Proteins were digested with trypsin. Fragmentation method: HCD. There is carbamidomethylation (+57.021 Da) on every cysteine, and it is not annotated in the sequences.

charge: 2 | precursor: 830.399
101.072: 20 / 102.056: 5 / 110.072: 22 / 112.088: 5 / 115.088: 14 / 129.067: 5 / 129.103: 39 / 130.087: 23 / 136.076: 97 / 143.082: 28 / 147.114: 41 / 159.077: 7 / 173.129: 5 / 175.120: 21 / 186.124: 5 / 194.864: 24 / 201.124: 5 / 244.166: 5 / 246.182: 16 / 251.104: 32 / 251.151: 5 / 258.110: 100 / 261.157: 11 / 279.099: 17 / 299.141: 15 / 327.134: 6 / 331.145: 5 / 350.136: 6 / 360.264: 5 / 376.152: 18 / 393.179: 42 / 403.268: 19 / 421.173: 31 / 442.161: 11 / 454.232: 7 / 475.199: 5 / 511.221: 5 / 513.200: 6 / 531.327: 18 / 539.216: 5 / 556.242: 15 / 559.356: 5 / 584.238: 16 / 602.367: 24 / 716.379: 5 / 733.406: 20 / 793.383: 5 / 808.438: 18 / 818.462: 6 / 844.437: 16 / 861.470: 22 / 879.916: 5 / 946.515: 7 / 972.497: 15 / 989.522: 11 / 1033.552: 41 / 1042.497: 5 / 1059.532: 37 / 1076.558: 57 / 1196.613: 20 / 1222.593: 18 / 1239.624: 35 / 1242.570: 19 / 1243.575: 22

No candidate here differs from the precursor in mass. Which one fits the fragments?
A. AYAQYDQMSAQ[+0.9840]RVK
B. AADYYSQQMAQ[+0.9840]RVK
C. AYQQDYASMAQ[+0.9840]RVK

Answer: B

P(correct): 98%
What each peak is:
- 101.072: imm Q
- 112.088: imm R-17
- 115.088: a2
- 129.103: y1-18
- 130.087: y1-17
- 136.076: imm Y
- 143.082: b2
- 147.114: y1
- 246.182: y2
- 251.104: int. YS
- 258.110: b3
- 279.099: int. DY
- 299.141: int. YY-28
- 327.134: int. YY
- 331.145: int. QMA
- 350.136: int. ADY
- 393.179: a4
- 421.173: b4
- 442.161: int. DYY
- 475.199: int. SQQM
- 513.200: int. ADYY
- 531.327: y4
- 556.242: a5
- 584.238: b5
- 602.367: y5
- 716.379: y6-17
- 733.406: y6
- 844.437: y7-17
- 861.470: y7
- 972.497: y8-17
- 989.522: y8
- 1059.532: y9-17
- 1076.558: y9
- 1222.593: y10-17
- 1239.624: y10